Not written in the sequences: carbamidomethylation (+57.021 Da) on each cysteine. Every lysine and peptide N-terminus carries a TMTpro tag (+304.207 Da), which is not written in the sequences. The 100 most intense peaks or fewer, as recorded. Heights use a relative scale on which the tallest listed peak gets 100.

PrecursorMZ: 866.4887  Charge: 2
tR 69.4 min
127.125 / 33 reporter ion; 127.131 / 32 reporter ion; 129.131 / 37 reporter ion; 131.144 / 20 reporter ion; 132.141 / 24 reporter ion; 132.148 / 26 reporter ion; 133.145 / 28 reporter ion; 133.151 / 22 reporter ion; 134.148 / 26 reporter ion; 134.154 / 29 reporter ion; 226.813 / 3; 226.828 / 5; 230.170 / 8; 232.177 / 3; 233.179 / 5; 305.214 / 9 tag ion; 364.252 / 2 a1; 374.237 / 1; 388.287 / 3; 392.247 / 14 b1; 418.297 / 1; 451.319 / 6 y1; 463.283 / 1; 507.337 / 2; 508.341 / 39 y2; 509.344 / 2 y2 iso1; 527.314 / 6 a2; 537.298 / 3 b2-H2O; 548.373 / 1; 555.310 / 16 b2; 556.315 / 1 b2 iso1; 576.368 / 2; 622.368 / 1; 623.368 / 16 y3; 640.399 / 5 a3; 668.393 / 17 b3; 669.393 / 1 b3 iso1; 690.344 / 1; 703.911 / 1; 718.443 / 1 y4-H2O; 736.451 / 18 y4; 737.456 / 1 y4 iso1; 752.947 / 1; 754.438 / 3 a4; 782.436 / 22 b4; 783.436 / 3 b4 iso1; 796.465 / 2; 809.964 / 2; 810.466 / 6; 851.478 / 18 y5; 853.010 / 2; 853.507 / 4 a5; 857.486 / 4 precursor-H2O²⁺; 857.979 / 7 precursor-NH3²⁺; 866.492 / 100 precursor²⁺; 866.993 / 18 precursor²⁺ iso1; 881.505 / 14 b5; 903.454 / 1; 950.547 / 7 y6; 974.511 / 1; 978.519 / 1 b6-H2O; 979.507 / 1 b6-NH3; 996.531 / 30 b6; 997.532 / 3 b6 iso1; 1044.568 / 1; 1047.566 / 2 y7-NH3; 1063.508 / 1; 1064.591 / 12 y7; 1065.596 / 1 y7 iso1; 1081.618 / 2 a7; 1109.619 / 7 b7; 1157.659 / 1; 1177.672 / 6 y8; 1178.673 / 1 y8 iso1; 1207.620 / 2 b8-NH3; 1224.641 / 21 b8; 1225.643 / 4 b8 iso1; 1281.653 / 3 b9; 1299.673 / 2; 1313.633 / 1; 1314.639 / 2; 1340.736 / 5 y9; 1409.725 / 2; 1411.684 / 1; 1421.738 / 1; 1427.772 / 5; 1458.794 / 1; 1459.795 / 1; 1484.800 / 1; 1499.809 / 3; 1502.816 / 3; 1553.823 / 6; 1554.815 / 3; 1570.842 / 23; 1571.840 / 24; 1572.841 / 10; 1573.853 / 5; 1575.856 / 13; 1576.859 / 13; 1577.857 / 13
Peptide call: SYLNVDIDGK
Estimated confidence: very high
Molecular formula: C65[13C]14H128N14[15N]4O24 | Precursor mass error: -4.1 ppm | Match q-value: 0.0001

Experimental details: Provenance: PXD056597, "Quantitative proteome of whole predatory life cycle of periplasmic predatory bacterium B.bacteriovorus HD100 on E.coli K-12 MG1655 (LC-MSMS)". Organism: Bdellovibrio bacteriovorus HD100. The sample: strain: HD100 and K-12 MG1655; material: cell pellet; genotype: wild type; medium: Ca/HEPES buffer. Proteolysis was carried out with trypsin. Source instrument: Orbitrap Fusion Lumos.